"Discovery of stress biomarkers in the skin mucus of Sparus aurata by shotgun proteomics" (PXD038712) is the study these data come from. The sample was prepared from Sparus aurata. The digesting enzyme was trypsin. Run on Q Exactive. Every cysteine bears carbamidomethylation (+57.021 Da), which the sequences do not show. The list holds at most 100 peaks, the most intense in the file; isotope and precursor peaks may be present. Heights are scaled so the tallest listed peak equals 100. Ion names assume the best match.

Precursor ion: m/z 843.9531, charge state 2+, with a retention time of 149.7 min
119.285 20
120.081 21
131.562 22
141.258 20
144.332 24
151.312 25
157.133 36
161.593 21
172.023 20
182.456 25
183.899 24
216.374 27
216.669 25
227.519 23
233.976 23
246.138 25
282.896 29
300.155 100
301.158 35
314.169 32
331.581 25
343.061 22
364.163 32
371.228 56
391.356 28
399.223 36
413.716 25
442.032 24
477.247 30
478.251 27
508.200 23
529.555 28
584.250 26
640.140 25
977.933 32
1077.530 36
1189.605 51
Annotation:
  364.163 y3
  477.247 y4
  1189.605 y10
  300.155 b3
  399.223 b4
  157.133 a2
  371.228 a4
  314.169 int. DVV
  301.158 b3 M+1
Assignment: ALDVVIELLEDIGCK
Est. probability: 90%
Also possible: none
Formula: C74H127N17O25S
Theoretical neutral mass: 1685.8910 Da
Error: +0.4 ppm
Matched intensity: 37%
Protein: PYD and CARD domain containing (LOC115567534, A0A671Y652)
Residues: 61-75
Species: Sparus aurata
Measured neutral mass: 1685.892 Da
Residues the ladder does not order: A1-D3, I6-D11, G13-K15